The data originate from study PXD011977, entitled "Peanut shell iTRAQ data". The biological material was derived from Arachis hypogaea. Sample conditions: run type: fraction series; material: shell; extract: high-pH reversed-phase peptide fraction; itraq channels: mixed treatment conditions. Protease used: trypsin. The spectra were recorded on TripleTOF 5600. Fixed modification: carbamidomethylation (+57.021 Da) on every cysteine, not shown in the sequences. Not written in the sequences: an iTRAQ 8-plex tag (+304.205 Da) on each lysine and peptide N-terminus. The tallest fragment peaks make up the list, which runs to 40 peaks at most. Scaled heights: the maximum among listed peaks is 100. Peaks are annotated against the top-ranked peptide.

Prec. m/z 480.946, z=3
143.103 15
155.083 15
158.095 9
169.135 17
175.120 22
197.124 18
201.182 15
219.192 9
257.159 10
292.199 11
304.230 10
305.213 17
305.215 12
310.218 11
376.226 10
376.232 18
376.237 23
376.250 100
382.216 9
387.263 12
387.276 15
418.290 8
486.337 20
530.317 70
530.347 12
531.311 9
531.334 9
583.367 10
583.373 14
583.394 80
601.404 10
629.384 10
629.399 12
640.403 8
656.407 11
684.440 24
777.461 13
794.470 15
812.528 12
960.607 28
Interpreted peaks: y1-NH3 at 158.10, y1 at 175.12, y2-NH3 at 257.16, y5^2 at 292.20, intact tag at 305.21, y4 at 486.34, b2 at 531.31, y5 at 583.39
Putative IDs:
#1 EPNGRPLVVR, good, 90%
Modified residues: only the fixed ones
Formula: C56[13C]7H109N20[15N]O17
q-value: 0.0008
Protein's organism: Arachis hypogaea
Precursor neutral mass: 1439.816 Da
Order taken from the database: E1-P2, N3-R5, L7-V9